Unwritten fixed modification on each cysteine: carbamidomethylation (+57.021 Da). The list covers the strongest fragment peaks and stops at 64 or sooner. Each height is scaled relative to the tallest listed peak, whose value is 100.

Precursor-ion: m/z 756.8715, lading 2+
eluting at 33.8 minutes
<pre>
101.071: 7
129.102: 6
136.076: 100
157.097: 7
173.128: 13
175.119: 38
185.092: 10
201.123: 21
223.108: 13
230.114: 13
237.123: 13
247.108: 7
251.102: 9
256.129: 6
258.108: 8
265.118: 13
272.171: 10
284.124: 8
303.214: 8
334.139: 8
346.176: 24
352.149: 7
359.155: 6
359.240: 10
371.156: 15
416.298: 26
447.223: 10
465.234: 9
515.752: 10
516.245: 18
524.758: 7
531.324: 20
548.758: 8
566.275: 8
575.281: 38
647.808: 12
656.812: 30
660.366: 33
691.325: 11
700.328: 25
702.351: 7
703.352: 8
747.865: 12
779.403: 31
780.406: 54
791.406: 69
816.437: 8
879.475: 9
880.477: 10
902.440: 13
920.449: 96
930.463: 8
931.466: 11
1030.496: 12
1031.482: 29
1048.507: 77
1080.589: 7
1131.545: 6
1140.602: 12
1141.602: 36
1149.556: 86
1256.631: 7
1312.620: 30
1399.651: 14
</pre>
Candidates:
- LSYTQQ[Deamidated]MEDLKR	0.98
Chemical formula: C64H105N17O23S | Share of listed intensity explained: 78% | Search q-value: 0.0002 | Protein match: Myosin-6 (MYH6, P13533) | Organism: Homo sapiens
Assignments: 175.119 = y1, 303.214 = y2, 416.298 = y3, 531.324 = y4, 660.366 = y5, 791.406 = y6, 920.449 = y7, 1048.507 = y8, 524.758 = y8^2, 1149.556 = y9, 575.281 = y9^2, 1312.620 = y10, 656.812 = y10^2, 1399.651 = y11, 700.328 = y11^2, 201.123 = b2, 465.234 = b4, 902.440 = y7-18, 1030.496 = y8-18, 1031.482 = y8-17, 515.752 = y8-18^2, 516.245 = y8-17^2, 1131.545 = y9-18, 566.275 = y9-18^2, 647.808 = y10-18^2, 691.325 = y11-18^2, 346.176 = b3-18, 447.223 = b4-18, 173.128 = a2, 747.865 = parent-18^2, 223.108 = internal SY-28, 230.114 = internal TQ, 237.123 = internal YT-28, 247.108 = internal YT-18, 251.102 = internal SY, 258.108 = internal QQ[Deamidated], 265.118 = internal YT, 334.139 = internal SYT-18, 352.149 = internal SYT, 359.155 = internal TQQ[Deamidated], 101.071 = imm. Q, 136.076 = imm. Y

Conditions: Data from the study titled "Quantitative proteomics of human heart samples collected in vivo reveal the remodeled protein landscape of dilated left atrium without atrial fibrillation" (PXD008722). Species sampled: Homo sapiens. Experimental condition: material: right atrium biopsy; clinical group: mitral valve regurgitation; fraction: 10. The protease used was trypsin. How were the spectra acquired? On Q Exactive, using HCD.